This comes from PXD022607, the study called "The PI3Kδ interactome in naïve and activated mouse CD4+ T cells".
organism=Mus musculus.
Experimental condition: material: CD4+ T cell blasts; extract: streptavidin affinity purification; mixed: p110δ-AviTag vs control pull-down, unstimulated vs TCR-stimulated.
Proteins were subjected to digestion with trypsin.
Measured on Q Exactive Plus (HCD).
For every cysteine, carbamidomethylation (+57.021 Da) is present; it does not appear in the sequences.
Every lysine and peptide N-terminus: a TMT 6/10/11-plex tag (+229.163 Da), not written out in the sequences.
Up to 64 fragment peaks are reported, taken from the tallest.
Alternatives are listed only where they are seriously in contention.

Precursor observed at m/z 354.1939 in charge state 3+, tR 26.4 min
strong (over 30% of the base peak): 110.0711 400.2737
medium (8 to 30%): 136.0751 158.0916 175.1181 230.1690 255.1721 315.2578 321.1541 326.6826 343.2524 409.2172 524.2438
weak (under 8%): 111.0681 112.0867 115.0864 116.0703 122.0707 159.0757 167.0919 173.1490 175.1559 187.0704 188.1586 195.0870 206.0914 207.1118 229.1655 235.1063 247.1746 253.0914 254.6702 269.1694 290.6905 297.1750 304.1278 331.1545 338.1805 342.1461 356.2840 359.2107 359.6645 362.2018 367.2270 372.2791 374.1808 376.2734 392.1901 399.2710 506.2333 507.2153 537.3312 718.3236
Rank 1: LGHDAYR [near certain, 99%]
Modifications: only the fixed ones
Molecular formula: C44[13C]4H74N13[15N]O13
Calculated monoisotopic mass: 1059.5664 Da
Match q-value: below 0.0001
Precursor neutral mass: 1059.560 Da
Residues whose order the peaks leave open: none
Ion assignments: 110.0711 immonium H; 112.0867 immonium R-NH3; 136.0751 immonium Y; 158.0916 y(1)-NH3; 159.0757 internal DA-CO; 167.0919 internal GH-CO; 175.1181 y(1); 187.0704 internal DA; 195.0870 internal GH; 207.1118 internal AY-CO; 230.1690 cleaved tag; 235.1063 internal AY; 253.0914 internal HD; 269.1694 b(3) 2+; 315.2578 a(1); 321.1541 y(2)-NH3; 326.6826 b(4) 2+; 331.1545 y(5) 2+; 338.1805 y(2); 343.2524 b(1); 359.6645 y(6) 2+; 362.2018 b(5) 2+; 372.2791 a(2); 392.1901 y(3)-NH3; 400.2737 b(2); 409.2172 y(3); 506.2333 y(4)-H2O; 507.2153 y(4)-NH3; 524.2438 y(4); 537.3312 b(3); 718.3236 y(6)